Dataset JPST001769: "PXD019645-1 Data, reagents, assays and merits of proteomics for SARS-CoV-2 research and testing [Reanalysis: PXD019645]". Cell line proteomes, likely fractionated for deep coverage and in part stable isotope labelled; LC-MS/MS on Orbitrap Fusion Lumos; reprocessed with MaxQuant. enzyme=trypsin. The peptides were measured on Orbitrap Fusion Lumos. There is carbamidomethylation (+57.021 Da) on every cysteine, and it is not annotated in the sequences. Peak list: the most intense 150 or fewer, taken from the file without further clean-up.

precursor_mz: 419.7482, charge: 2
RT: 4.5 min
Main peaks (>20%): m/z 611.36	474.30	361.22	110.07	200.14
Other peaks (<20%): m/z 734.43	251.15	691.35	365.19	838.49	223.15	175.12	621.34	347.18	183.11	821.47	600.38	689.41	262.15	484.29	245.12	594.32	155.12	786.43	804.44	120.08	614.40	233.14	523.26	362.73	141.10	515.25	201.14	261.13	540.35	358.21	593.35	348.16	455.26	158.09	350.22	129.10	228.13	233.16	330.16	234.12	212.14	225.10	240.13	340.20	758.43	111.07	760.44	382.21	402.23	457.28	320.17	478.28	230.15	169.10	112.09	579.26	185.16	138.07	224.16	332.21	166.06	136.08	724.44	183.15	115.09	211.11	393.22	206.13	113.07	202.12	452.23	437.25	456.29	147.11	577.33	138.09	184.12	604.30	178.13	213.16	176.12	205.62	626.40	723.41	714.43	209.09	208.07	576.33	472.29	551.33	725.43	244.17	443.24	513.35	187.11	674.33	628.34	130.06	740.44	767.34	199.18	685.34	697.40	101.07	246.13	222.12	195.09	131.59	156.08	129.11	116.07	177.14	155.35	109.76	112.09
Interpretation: NLHLVSR
Match confidence: confident
Runners-up: -
PTMs: none
Chemical formula: C36H63N13O10
Calculated monoisotopic mass: 837.4821 Da
Error: -0.3 ppm
Intensity explained: 68%
Marked peaks: 110.07 is imm(H), 111.07 is imm(H) isotope, 112.09 is imm(R-NH3), 158.09 is y1-NH3, 169.10 is internal VS-H2O, 175.12 is y1, 176.12 is y1 isotope, 185.16 is internal LV-CO, 187.11 is internal VS, 200.14 is a2, 201.14 is a2 isotope, 211.11 is b2-NH3, 213.16 is internal LV, 223.15 is internal LH-CO, 224.16 is internal LH-CO isotope, 228.13 is b2, 245.12 is y2-NH3, 246.13 is y2-NH3 isotope, 251.15 is internal LH, 262.15 is y2, 347.18 is b3-H2O, 348.16 is b3-NH3, 350.22 is internal HLV, 361.22 is y3, 362.73 is y6^2+, 365.19 is b3, 437.25 is internal HLVS, 456.29 is y4-H2O, 474.30 is y4, 478.28 is b4, 593.35 is y5-H2O, 611.36 is y5, 724.44 is y6, 838.49 is precursor